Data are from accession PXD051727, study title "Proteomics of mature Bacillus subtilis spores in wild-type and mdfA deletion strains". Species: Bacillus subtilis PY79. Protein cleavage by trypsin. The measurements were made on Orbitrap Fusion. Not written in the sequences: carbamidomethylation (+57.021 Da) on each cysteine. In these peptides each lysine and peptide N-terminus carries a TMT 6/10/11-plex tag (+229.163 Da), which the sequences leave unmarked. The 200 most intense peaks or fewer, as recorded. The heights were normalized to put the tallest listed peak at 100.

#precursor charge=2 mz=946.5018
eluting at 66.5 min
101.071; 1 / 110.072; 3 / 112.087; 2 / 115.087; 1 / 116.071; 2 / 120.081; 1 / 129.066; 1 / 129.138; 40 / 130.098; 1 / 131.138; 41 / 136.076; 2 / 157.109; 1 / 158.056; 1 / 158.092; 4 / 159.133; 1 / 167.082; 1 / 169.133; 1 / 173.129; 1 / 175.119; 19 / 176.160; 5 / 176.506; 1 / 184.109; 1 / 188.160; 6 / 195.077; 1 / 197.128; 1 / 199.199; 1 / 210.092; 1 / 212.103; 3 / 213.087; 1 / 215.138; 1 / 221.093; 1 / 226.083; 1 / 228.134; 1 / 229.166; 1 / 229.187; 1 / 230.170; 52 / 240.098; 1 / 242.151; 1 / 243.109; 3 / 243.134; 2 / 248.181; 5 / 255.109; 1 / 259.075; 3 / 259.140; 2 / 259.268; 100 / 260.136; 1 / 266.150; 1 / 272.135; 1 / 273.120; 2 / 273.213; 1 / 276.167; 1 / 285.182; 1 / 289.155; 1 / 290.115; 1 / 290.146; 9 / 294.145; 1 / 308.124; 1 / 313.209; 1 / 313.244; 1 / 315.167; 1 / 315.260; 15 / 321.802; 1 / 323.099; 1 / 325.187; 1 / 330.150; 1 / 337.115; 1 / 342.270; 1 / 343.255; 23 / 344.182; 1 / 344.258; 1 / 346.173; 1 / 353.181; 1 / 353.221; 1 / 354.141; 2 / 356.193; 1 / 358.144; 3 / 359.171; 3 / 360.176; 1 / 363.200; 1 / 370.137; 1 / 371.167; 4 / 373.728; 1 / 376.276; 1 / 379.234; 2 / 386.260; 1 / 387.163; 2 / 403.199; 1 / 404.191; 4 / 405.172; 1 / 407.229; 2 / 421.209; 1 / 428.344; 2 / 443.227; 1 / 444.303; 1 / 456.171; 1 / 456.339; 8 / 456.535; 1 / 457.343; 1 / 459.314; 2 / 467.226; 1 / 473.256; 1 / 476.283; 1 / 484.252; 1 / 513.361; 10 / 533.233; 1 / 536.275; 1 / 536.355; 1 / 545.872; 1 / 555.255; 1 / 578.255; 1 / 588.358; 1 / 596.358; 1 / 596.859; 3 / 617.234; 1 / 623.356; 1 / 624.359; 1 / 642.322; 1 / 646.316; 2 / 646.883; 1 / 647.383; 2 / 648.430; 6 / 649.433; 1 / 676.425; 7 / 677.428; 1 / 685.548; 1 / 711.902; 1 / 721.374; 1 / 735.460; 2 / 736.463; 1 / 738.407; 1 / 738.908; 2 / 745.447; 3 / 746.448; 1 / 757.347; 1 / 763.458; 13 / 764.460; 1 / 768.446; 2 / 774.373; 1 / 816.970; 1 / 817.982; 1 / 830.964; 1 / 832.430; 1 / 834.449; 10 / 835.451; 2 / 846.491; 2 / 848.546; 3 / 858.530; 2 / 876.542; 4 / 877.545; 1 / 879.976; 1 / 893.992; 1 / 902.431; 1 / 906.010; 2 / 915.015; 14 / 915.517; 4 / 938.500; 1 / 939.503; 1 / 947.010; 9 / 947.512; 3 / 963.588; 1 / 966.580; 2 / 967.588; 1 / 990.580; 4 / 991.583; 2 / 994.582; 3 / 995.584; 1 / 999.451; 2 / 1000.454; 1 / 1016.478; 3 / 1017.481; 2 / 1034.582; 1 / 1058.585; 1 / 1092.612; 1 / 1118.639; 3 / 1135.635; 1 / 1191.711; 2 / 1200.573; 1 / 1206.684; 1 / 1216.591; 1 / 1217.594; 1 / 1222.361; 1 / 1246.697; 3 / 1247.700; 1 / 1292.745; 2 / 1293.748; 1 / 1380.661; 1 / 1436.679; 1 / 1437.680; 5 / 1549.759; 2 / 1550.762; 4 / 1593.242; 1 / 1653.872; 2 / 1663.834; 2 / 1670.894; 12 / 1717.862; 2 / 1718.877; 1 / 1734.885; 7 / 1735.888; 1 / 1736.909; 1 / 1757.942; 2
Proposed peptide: LLGYSINQQIENDR
Conf.: strong
Modified residues: only the fixed ones
Formula: C79[13C]4H135N22[15N]O27
Monoisotopic mass: 1891.0002 Da
Error: -5.9 ppm
Source protein: Global transcriptional regulator CodY (codY, P39779)
Position in protein: 48-61
Protein's organism: Bacillus subtilis
Labelled peaks: 101.071 (imm Q), 112.087 (imm R-NH3), 129.138 (reporter), 131.138 (reporter), 136.076 (imm Y), 157.109 (y1-H2O+), 158.092 (y1-NH3+), 175.119 (y1+), 230.170 (cleaved tag), 272.135 (y2-H2O+), 273.120 (y2-NH3+), 290.115 (GYS-H2O internal), 290.146 (y2+), 308.124 (GYS internal), 315.167 (SIN internal), 315.260 (a1+), 343.255 (b1+), 344.258 (b1+ isotope), 356.193 (INQ internal), 371.167 (NQQ internal), 387.163 (y3-NH3+), 404.191 (y3+), 421.209 (LGYS internal), 428.344 (a2+), 443.227 (SINQ internal), 456.339 (b2+), 457.343 (b2+ isotope), 484.252 (INQQ internal), 513.361 (b3+), 533.233 (y4+), 646.316 (y5+), 648.430 (a4+), 649.433 (a4+ isotope), 676.425 (b4+), 677.428 (b4+ isotope), 735.460 (a5+), 736.463 (a5+ isotope), 745.447 (b5-H2O+), 746.448 (b5-H2O+ isotope), 757.347 (y6-NH3+), 763.458 (b5+), 764.460 (b5+ isotope), 774.373 (y6+), 848.546 (a6+), 858.530 (b6-H2O+), 876.542 (b6+), 877.545 (b6+ isotope), 902.431 (y7+), 990.580 (b7+), 991.583 (b7+ isotope), 999.451 (y8-NH3+), 1000.454 (y8-NH3+ isotope), 1016.478 (y8+), 1017.481 (y8+ isotope), 1118.639 (b8+), 1216.591 (y10+), 1217.594 (y10+ isotope), 1246.697 (b9+), 1247.700 (b9+ isotope), 1436.679 (y12+), 1549.759 (y13+)